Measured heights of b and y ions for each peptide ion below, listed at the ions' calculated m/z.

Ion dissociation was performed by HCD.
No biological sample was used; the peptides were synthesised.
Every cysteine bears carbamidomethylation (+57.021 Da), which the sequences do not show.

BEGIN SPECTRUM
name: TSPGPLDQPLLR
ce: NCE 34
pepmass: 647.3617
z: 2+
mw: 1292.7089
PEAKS
[175.119,12] = y_1+
[189.087,5] = b_2+
[288.203,3] = y_2+
[343.161,2] = b_4+
[401.287,1] = y_3+
[476.285,57] = y_8++
[498.340,25] = y_4+
[504.795,14] = y_9++
[553.322,100] = y_10++
[596.838,4] = y_11++
[626.398,33] = y_5+
[741.425,29] = y_6+
[854.509,10] = y_7+
[951.562,17] = y_8+
[1008.584,26] = y_9+
[1105.636,11] = y_10+
END SPECTRUM

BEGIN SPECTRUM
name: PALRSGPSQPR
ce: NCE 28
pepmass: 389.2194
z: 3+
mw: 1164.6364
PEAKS
[169.097,5] = b_2+
[175.119,3] = y_1+
[272.172,3] = y_2+
[291.672,1] = b_6++
[400.230,1] = y_3+
[442.738,1] = y_8++
[487.262,3] = y_4+
[499.281,34] = y_9++
[534.799,100] = y_10++
[582.336,2] = b_6+
[584.315,2] = y_5+
[728.369,2] = y_7+
END SPECTRUM

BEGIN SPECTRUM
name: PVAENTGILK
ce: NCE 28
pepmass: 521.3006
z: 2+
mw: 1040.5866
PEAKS
[147.113,9] = y_1+
[197.128,53] = b_2+
[260.197,10] = y_2+
[268.166,12] = b_3+
[373.281,1] = y_3+
[397.208,5] = b_4+
[430.302,3] = y_4+
[472.774,2] = y_9++
[511.251,1] = b_5+
[531.350,3] = y_5+
[612.299,1] = b_6+
[645.393,9] = y_6+
[669.320,2] = b_7+
[774.436,16] = y_7+
[782.404,5] = b_8+
[845.473,100] = y_8+
[895.488,2] = b_9+
[944.541,19] = y_9+
END SPECTRUM

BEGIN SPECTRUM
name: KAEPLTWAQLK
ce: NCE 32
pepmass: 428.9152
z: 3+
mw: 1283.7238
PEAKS
[147.113,100] = y_1+
[200.139,18] = b_2+
[260.197,51] = y_2+
[329.182,43] = b_3+
[373.713,9] = y_6++
[388.255,12] = y_3+
[426.235,71] = b_4+
[459.293,97] = y_4+
[539.319,65] = b_5+
[640.366,19] = b_6+
[645.372,80] = y_5+
[746.420,34] = y_6+
END SPECTRUM

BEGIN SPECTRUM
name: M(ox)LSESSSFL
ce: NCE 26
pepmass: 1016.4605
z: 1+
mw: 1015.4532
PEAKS
[261.127,100] = b_2+
[279.170,13] = y_2+
[348.159,42] = b_3+
[366.202,6] = y_3+
[453.234,8] = y_4+
[477.201,93] = b_4+
[540.266,19] = y_5+
[564.233,90] = b_5+
[651.265,38] = b_6+
[669.309,26] = y_6+
[738.297,50] = b_7+
[756.341,39] = y_7+
[869.425,3] = y_8+
[885.366,47] = b_8+
END SPECTRUM

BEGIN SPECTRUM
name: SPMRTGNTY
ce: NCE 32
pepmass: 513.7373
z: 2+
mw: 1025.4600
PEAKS
[182.081,79] = y_1+
[185.092,24] = b_2+
[283.129,42] = y_2+
[315.655,2] = b_6++
[316.133,2] = b_3+
[372.677,14] = b_7++
[397.172,1] = y_3+
[423.200,10] = b_8++
[470.221,30] = y_8++
[472.234,22] = b_4+
[555.241,2] = y_5+
[573.281,7] = b_5+
[630.303,20] = b_6+
[711.342,22] = y_6+
[744.346,100] = b_7+
[842.383,52] = y_7+
[845.393,31] = b_8+
[939.435,10] = y_8+
END SPECTRUM

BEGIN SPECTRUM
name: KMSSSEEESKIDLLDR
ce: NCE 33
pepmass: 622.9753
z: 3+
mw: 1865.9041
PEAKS
[175.119,92] = y_1+
[260.143,9] = b_2+
[290.146,11] = y_2+
[347.175,5] = b_3+
[403.230,23] = y_3+
[436.764,9] = y_7++
[480.280,13] = y_8++
[516.314,56] = y_4+
[521.239,4] = b_5+
[544.801,5] = y_9++
[609.322,9] = y_10++
[618.792,6] = b_11++
[631.341,100] = y_5+
[650.281,6] = b_6+
[673.844,7] = y_11++
[676.306,6] = b_12++
[717.360,26] = y_12++
[732.848,4] = b_13++
[744.425,82] = y_6+
[760.876,20] = y_13++
[779.324,12] = b_7+
[804.392,74] = y_14++
[869.912,51] = y_15++
[872.520,16] = y_7+
[908.367,9] = b_8+
[959.552,25] = y_8+
[995.399,12] = b_9+
[1088.595,16] = y_9+
[1123.494,4] = b_10+
[1217.637,10] = y_10+
[1346.680,4] = y_11+
END SPECTRUM

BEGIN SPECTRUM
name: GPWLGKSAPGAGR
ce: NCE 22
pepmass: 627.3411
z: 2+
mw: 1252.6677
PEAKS
[155.081,8] = b_2+
[175.119,5] = y_1+
[341.161,54] = b_3+
[400.722,3] = y_9++
[454.245,33] = b_4+
[457.252,47] = y_5+
[511.266,19] = b_5+
[528.289,22] = y_6+
[550.304,31] = y_11++
[598.830,7] = y_12++
[615.321,84] = y_7+
[639.361,29] = b_6+
[726.393,11] = b_7+
[743.416,24] = y_8+
[797.430,20] = b_8+
[800.437,100] = y_9+
[913.521,27] = y_10+
[1099.601,6] = y_11+
END SPECTRUM

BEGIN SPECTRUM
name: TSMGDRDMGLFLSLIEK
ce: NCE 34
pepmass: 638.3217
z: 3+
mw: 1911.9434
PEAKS
[147.113,66] = y_1+
[189.087,51] = b_2+
[276.155,32] = y_2+
[389.239,31] = y_3+
[502.324,20] = y_4+
[589.356,76] = y_5+
[702.440,64] = y_6+
[763.304,17] = b_7+
[797.419,69] = y_14++
[849.508,52] = y_7+
[862.939,100] = y_15++
[906.455,37] = y_16++
[951.366,61] = b_9+
[1019.614,12] = y_9+
[1064.450,36] = b_10+
[1211.518,15] = b_11+
END SPECTRUM

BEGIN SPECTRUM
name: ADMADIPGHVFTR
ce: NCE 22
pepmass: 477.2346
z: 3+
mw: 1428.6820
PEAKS
[175.119,1] = y_1+
[187.071,26] = b_2+
[276.167,1] = y_2+
[318.112,26] = b_3+
[330.185,4] = y_5++
[358.696,2] = y_6++
[389.149,5] = b_4+
[407.222,100] = y_7++
[423.235,4] = y_3+
[463.764,33] = y_8++
[504.176,2] = b_5+
[521.277,54] = y_9++
[522.303,6] = y_4+
[556.796,97] = y_10++
[617.260,1] = b_6+
[622.316,65] = y_11++
[659.362,2] = y_5+
[679.830,20] = y_12++
[716.384,4] = y_6+
[813.437,41] = y_7+
[926.521,1] = y_8+
[1041.548,1] = y_9+
[1112.585,1] = y_10+
END SPECTRUM

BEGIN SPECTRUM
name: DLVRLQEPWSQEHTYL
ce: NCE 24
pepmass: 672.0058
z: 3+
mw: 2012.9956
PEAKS
[132.102,23] = y_1+
[229.118,29] = b_2+
[295.165,7] = y_2+
[328.187,5] = b_3+
[363.219,8] = b_6++
[395.690,2] = y_6++
[427.740,20] = b_7++
[439.206,10] = y_7++
[476.267,18] = b_8++
[484.288,7] = b_4+
[533.272,7] = y_4+
[569.306,13] = b_9++
[580.772,87] = y_9++
[597.372,8] = b_5+
[612.822,6] = b_10++
[645.293,2] = y_10++
[725.430,30] = b_6+
[790.373,12] = y_6+
[809.902,4] = b_13++
[843.915,12] = y_13++
[854.473,100] = b_7+
[860.426,20] = b_14++
[877.405,56] = y_7+
[893.450,38] = y_14++
[941.958,24] = b_15++
[951.526,5] = b_8+
[1063.484,11] = y_8+
[1137.605,5] = b_9+
[1160.537,21] = y_9+
END SPECTRUM

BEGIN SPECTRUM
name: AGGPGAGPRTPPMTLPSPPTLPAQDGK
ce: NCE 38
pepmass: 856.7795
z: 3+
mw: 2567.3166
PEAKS
[129.066,2] = b_2+
[147.113,4] = y_1+
[186.087,1] = b_3+
[204.134,21] = y_2+
[283.140,5] = b_4+
[308.158,1] = y_6++
[319.161,11] = y_3+
[340.162,7] = b_5+
[361.191,1] = b_9++
[411.199,9] = b_6+
[447.220,8] = y_4+
[460.241,8] = b_11++
[463.751,17] = y_9++
[468.220,2] = b_7+
[508.767,9] = b_12++
[512.277,70] = y_10++
[518.257,6] = y_5+
[565.273,1] = b_8+
[574.287,4] = b_13++
[615.310,100] = y_6+
[624.811,3] = b_14++
[681.353,2] = b_15++
[721.374,6] = b_9+
[728.394,14] = y_7+
[822.422,13] = b_10+
[829.441,10] = y_8+
[926.494,26] = y_9+
[1023.547,37] = y_10+
[1110.579,5] = y_11+
[1147.568,5] = b_13+
[1207.632,10] = y_12+
[1220.636,9] = y_25++
[1248.615,12] = b_14+
[1361.699,11] = b_15+
[1545.784,2] = b_17+
END SPECTRUM

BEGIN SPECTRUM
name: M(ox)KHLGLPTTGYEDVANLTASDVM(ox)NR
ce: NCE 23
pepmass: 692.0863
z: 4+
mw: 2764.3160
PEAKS
[175.119,6] = y_1+
[369.166,11] = y_6++
[404.685,5] = y_7++
[436.197,15] = y_3+
[455.208,4] = y_8++
[498.271,9] = b_9++
[520.257,6] = b_14+++
[526.781,6] = b_10++
[535.266,23] = y_4+
[543.936,11] = b_15+++
[581.951,5] = b_16+++
[608.313,12] = b_11++
[619.645,40] = b_17+++
[650.293,31] = y_5+
[653.328,25] = b_18+++
[672.834,8] = b_12++
[696.386,13] = b_6+
[730.348,26] = b_13++
[737.325,69] = y_6+
[744.360,14] = b_21+++
[777.383,7] = b_22+++
[779.882,32] = b_14++
[808.362,64] = y_7+
[815.401,46] = b_15++
[826.394,6] = b_23+++
[872.422,100] = b_16++
[873.434,53] = y_24+++
[909.409,51] = y_8+
[928.964,49] = b_17++
[979.488,10] = b_18++
[1022.494,8] = y_9+
END SPECTRUM